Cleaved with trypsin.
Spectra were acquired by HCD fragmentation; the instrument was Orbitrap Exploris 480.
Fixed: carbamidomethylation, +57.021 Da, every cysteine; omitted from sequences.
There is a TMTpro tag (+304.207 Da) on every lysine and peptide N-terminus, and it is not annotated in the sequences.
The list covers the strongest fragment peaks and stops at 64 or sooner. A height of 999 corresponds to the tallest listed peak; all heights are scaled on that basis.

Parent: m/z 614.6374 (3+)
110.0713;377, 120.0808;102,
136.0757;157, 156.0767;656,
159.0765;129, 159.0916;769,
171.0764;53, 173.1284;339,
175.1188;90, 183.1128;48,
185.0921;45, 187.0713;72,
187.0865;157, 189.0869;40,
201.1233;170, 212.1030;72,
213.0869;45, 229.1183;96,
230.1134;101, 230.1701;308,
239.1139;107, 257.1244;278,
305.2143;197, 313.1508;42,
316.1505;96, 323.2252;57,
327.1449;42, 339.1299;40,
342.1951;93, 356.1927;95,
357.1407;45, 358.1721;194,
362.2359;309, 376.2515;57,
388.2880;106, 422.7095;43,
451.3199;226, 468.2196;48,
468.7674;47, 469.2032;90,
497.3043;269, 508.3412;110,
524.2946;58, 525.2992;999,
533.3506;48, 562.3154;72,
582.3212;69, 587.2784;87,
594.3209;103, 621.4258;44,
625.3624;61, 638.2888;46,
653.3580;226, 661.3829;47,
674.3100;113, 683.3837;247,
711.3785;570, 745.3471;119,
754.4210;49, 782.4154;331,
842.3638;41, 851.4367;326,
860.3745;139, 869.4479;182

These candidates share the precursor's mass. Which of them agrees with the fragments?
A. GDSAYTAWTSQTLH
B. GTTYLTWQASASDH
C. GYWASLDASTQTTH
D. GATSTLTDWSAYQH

C, GYWASLDASTQTTH. Matched b and y ions per candidate: 2 for A, 2 for B, 12 for C and 2 for D.

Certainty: confident, 99%
Ions assigned:
  156.0767 y1
  257.1244 y2
  358.1721 y3
  587.2784 y5
  674.3100 y6
  745.3471 y7
  860.3745 y8
  362.2359 b1
  525.2992 b2
  711.3785 b3
  782.4154 b4
  869.4479 b5
  239.1139 y2-H2O
  468.2196 y4-H2O
  469.2032 y4-NH3
  842.3638 y8-H2O
  851.4367 b5-H2O
  497.3043 a2
  683.3837 a3
  754.4210 a4
  159.0765 int AS
  171.0764 int ST-H2O
  173.1284 int SL-CO
  183.1128 int SL-H2O
  187.0713 int DA
  189.0869 int ST
  201.1233 int SL
  212.1030 int TQ-H2O
  229.1183 int LD
  230.1134 int TQ
  316.1505 int SLD
  110.0713 imm H
  136.0757 imm Y
  159.0916 imm W
  305.2143 tag ion